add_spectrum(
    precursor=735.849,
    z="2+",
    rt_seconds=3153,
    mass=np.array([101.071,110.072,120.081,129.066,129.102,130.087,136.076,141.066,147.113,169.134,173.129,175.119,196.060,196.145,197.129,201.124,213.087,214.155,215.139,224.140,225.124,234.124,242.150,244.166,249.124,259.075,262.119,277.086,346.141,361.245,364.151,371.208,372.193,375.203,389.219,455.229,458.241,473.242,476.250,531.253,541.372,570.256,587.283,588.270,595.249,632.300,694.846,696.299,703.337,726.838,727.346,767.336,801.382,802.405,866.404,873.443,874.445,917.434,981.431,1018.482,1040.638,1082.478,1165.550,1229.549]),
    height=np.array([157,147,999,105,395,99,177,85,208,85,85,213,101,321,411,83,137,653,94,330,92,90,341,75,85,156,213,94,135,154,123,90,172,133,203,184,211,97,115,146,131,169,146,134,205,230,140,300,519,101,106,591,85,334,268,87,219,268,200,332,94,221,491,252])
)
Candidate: QLFTDVATGEM[+15.9949]SR
Confidence: very strong
Also possible: none close
Monoisotopic mass: 1469.6820 Da; Intensity explained: 65%; Backbone bonds with an ion: 8 of 12; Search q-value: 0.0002; Organism: Homo sapiens; Order taken from the database: Q1-L2, G9-S12
Explained peaks: {"y1": 175.119, "y5": 595.249, "y6": 696.299, "y7": 767.336, "y8": 866.404, "y9": 981.431, "y10": 1082.478, "y11": 1229.549, "b2": 242.150, "b3": 389.219, "y5-CH4SO": 531.253, "y6-CH4SO": 632.300, "y7-CH4SO": 703.337, "y8-CH4SO": 802.405, "y9-CH4SO": 917.434, "y10-CH4SO": 1018.482, "y11-CH4SO": 1165.550, "b2-H2O": 224.140, "b2-NH3": 225.124, "b3-H2O": 371.208, "b3-NH3": 372.193, "b4-NH3": 473.242, "b5-H2O": 587.283, "b5-NH3": 588.270, "a1": 101.071, "a2": 214.155, "p-H2O++": 726.838, "int FT": 249.124, "int EM[+15.9949]-H2O": 259.075, "int EM[+15.9949]": 277.086, "int FTD-H2O": 346.141, "int FTD": 364.151, "imm(F)": 120.081}

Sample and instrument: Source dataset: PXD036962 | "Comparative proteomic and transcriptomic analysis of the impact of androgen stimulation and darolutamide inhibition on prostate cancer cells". Derived from Homo sapiens. Androgen-sensitive VCaP prostate cancer cells were stimulated with the synthetic androgen R1881 and treated with the AR antagonist darolutamide, and profiled by label-free proteomics at two time points. The study compares protein responses with transcript responses to androgen stimulation and AR inhibition. Conditions of this sample: strain: VCaP; material: prostate cancer cell line. The peptides come from proteins digested with trypsin. Instrument = Q Exactive Plus; fragmentation = HCD.